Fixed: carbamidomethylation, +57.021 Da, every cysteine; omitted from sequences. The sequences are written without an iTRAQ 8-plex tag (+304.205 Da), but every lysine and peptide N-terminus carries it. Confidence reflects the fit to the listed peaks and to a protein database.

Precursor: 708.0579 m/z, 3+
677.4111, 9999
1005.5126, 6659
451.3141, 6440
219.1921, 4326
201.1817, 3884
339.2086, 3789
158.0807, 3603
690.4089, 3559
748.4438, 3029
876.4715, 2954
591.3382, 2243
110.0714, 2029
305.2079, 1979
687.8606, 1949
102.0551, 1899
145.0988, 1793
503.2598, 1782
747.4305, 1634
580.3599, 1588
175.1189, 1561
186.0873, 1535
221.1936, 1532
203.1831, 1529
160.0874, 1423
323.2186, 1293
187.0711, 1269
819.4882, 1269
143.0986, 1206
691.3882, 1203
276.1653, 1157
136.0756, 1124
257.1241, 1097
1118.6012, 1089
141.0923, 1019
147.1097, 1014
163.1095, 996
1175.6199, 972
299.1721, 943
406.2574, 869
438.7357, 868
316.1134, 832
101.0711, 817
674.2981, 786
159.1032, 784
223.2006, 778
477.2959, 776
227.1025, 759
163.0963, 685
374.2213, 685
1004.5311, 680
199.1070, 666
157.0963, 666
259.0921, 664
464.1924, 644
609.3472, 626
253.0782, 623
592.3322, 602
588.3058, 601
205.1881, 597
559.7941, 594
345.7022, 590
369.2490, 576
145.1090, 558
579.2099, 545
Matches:
1. TANVGEELGQAAPEK (confidence 0.99)
PTMs: only the fixed ones | Molecular formula: C77[13C]14H152N24[15N]2O31 | Mass error: -0.4 ppm | Protein: Prostaglandin reductase 1 (C7M84_006548, A0A423TES1)
Marked peaks: y1+ 451.3141 | y2+ 580.3599 | y3+ 677.4111 | y3++ 339.2086 | y4+ 748.4438 | y5+ 819.4882 | b1+ 406.2574 | b2+ 477.2959 | b3+ 591.3382 | b4+ 690.4089 | b5+ 747.4305 | b6+ 876.4715 | b7+ 1005.5126 | b8+ 1118.6012 | b9+ 1175.6199 | internal-VG 157.0963 | internal-AN 186.0873 | internal-GE 187.0711 | internal-PE-CO 199.1070 | internal-PE 227.1025 | internal-GQA 257.1241 | internal-EE 259.0921 | internal-LGQ 299.1721 | internal-GEE 316.1134 | immonium Q 101.0711 | immonium E 102.0551

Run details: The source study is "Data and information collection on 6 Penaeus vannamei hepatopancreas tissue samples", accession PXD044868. Species of origin: Penaeus vannamei. Sample details: material: hepatopancreas; treatment: white spot syndrome virus infection; time: 12 h post infection. Protease: trypsin. What were the spectra measured on? Q Exactive HF.